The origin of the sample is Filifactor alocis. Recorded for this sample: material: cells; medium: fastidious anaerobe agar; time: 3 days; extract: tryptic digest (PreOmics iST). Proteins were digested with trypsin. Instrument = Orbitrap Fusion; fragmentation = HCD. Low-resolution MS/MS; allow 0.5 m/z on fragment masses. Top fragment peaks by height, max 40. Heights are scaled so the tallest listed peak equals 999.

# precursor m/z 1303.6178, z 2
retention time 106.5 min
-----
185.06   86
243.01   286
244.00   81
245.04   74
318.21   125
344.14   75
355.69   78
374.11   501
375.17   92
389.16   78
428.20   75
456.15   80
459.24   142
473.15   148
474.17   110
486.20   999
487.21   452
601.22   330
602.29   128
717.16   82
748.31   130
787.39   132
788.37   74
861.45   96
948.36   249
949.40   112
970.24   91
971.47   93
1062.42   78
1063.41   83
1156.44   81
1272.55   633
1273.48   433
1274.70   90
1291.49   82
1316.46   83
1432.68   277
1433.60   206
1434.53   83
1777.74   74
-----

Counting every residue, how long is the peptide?
The peptide is 23 residues long.

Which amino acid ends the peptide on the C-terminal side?
K = lysine.

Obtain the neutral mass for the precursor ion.
The neutral mass is 2605.221 Da, from (m/z − 1.00728) × 2.

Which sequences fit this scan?
IEMLVDEGTWC[Carbamidomethyl]PLNSLFDPAGNK
Chance of being right: 0.99
Competing matches: n/a

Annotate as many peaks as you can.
[(318.21, "y3"), (389.16, "y4"), (486.20, "y5"), (601.22, "y6"), (748.31, "y7"), (861.45, "y8"), (948.36, "y9"), (1062.42, "y10"), (1272.55, "y12"), (1432.68, "y13"), (717.16, "y13^2"), (243.01, "b2"), (374.11, "b3"), (1156.44, "b10-18"), (1316.46, "b11-18"), (459.24, "a4"), (375.17, "b3 M+1"), (602.29, "y6 M+1"), (949.40, "y9 M+1"), (1273.48, "y12 M+1"), (1433.60, "y13 M+1")]

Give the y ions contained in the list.
y3, y4, y5, y6, y7, y8, y9, y10, y12 and y13.